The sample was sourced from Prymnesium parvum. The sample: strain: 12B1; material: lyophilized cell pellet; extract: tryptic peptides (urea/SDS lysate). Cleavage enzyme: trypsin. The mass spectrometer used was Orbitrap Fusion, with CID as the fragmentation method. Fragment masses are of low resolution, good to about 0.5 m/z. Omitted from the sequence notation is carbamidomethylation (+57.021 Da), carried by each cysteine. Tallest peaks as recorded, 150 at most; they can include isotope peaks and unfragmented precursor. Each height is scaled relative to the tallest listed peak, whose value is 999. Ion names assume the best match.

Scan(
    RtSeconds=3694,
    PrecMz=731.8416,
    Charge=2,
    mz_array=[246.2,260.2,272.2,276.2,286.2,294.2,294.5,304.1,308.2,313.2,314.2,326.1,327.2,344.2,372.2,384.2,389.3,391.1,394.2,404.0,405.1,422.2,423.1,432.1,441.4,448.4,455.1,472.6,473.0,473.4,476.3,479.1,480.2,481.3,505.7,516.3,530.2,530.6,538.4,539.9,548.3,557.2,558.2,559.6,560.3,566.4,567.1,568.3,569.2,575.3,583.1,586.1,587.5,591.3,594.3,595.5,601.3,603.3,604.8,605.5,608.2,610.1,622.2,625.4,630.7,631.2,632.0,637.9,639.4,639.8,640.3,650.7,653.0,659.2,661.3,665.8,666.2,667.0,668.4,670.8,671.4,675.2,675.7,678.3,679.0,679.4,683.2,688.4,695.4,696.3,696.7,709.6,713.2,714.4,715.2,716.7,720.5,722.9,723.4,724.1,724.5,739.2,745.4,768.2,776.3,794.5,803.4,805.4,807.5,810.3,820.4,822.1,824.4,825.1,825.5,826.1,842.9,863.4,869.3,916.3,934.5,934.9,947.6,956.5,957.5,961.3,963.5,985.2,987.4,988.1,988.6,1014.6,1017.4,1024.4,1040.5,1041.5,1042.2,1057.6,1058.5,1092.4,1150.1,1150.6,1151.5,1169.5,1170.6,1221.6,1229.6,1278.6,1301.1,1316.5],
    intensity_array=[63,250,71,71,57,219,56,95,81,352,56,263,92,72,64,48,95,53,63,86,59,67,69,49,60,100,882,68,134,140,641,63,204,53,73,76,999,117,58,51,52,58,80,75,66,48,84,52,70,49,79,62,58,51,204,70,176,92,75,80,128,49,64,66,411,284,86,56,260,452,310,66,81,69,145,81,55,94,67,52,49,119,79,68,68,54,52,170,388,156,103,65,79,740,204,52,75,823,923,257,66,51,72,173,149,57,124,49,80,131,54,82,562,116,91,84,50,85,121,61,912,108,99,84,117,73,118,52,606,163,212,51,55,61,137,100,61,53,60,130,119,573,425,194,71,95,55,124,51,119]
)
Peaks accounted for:
mz,ion
276.2,y_2-H2O
294.2,y_2
313.2,b_3
476.3,b_4
480.2,y_4
481.3,y_4 isotope
594.3,y_5
639.4,b_5
639.8,y_10 2+
678.3,y_6-NH3
695.4,y_6
696.3,y_6 isotope
722.9,prec-H2O 2+
768.2,b_6
824.4,y_7
869.3,b_7
987.4,y_8
1040.5,b_9
1041.5,b_9 isotope
1150.6,y_9
1151.5,y_9 isotope
1169.5,b_10
1170.6,b_10 isotope
1278.6,y_10
1316.5,b_11
Shortlist:
* IAQYYETNGEFK - very strong
Mods: none | Matched intensity: 32% | Protein match: WD repeat-containing protein 19 (AB1Y20_000539, A0AB34K5M1) | Position in protein: 1032-1043 | Observed mass: 1461.669 Da | Order not shown by the fragments: I1-A2